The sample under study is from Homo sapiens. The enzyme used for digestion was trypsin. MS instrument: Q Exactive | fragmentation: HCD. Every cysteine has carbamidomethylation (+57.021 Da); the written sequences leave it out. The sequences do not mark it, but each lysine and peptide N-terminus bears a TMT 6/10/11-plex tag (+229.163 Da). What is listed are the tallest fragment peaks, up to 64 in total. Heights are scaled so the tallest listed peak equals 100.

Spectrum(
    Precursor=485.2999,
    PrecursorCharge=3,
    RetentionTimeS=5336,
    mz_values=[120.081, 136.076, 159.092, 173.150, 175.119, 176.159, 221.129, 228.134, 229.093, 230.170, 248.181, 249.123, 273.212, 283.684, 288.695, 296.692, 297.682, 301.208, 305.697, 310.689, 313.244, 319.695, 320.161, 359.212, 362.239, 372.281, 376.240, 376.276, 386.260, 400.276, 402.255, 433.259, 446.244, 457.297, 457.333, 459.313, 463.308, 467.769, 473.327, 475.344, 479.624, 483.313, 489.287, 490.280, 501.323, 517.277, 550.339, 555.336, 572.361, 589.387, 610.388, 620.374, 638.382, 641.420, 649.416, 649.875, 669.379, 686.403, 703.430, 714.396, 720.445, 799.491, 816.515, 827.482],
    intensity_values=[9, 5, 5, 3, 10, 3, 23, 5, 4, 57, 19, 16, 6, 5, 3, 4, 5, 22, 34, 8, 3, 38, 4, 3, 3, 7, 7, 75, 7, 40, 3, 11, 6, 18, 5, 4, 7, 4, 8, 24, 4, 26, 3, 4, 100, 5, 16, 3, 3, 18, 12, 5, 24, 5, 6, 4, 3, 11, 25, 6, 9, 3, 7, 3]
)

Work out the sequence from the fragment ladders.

The 3+ precursor ion, m/z 485.2999, has neutral mass 1452.878 Da.

Take water plus a proton (19.018) as the start and read the y series from the C-terminus:
y1 376.276: +357.258 = K(+229.16)
y2 475.344: +99.068 = V
y3 589.387: +114.043 = N
y4 703.430: +114.043 = N
y5 816.515: +113.085 = L/I
The gap from the last y ion to the whole peptide (MH+) is 637.37, which corresponds to residues not identified by this step

b series, N-terminal residue first, counted from a proton (1.007):
b1 301.208: +300.201 = A with the terminal +229.16
b2 400.276: +99.068 = V
b3 501.323: +101.047 = T
b4 638.382: +137.059 = H

So the match is AVTHLNNVK, and its mass works out to 1452.882 Da. These steps cannot tell L from I.

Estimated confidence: 99%
Peaks accounted for: 228.134 (int LN); 229.093 (int NN); 230.170 (whole tag); 273.212 (a1); 301.208 (b1); 310.689 (b4-18(2+)); 319.695 (b4(2+)); 372.281 (a2); 376.240 (b5(2+)); 376.276 (y1); 400.276 (b2); 433.259 (b6(2+)); 457.333 (y2-18); 473.327 (a3); 475.344 (y2); 479.624 (p-17(3+)); 483.313 (b3-18); 490.280 (b7(2+)); 501.323 (b3); 572.361 (y3-17); 589.387 (y3); 610.388 (a4); 620.374 (b4-18); 638.382 (b4); 686.403 (y4-17); 703.430 (y4); 799.491 (y5-17); 816.515 (y5)